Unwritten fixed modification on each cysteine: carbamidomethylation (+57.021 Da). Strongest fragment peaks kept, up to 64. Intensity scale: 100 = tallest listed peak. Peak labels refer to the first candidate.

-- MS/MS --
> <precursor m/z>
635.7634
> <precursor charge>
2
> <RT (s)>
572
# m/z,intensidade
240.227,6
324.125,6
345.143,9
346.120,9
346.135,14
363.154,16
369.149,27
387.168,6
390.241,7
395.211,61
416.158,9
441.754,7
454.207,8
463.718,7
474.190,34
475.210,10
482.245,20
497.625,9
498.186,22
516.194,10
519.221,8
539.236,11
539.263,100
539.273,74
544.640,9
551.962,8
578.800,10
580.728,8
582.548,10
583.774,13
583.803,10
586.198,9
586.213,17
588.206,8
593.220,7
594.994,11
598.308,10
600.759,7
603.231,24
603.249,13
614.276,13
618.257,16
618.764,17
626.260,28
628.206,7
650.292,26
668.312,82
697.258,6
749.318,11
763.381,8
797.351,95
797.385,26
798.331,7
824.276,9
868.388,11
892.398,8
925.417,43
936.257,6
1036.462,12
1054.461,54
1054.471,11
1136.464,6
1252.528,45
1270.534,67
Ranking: unidentified

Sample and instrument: Origin (species): Arabidopsis thaliana. Experimental condition: material: seedlings; time: 10 days; extract: anti-GFP immunoprecipitation. Cleaved with trypsin. Instrument: timsTOF Pro (fragmentation by CID).